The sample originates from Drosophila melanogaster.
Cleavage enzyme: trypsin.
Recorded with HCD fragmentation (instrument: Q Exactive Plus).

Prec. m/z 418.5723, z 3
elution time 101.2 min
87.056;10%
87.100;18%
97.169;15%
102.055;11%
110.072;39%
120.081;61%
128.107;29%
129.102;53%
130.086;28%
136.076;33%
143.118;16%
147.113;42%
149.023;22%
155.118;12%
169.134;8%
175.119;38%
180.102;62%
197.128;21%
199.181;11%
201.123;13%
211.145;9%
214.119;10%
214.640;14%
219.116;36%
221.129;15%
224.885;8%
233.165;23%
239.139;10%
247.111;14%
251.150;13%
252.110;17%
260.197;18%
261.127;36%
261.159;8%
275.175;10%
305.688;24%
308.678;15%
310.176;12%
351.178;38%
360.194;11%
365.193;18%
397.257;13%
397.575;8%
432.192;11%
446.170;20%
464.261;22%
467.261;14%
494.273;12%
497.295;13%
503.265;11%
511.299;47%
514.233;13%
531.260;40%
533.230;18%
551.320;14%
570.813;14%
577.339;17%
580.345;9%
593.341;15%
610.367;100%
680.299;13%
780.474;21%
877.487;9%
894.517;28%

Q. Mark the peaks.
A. 147.113 -> y1, 260.197 -> y2, 397.257 -> y3, 511.299 -> y4, 610.367 -> y5, 305.688 -> y5++, 780.474 -> y7, 894.517 -> y8, 497.295 -> y9++, 570.813 -> y10++, 261.127 -> b2, 360.194 -> b3, 531.260 -> b5, 129.102 -> y1-H2O, 130.086 -> y1-NH3, 494.273 -> y4-NH3, 593.341 -> y5-NH3, 877.487 -> y8-NH3, 197.128 -> b2-CH4SO, 467.261 -> b5-CH4SO, 514.233 -> b5-NH3, 580.345 -> b6-CH4SO, 503.265 -> a5, 351.178 -> VNH internal, 365.193 -> NHI internal, 464.261 -> IVNH internal, 87.056 -> immonium N, 110.072 -> immonium H

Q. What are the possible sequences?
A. IM[Oxidation]VNGIVNHIK
ID confidence: 99%

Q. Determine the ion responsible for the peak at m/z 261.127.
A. That peak, m/z 261.127, is b2: the first 2 residues (IM), charge 1+.

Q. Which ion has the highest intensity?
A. Ion y5 is the peak at m/z 610.367: the last 5 residues (VNHIK), charge 1+.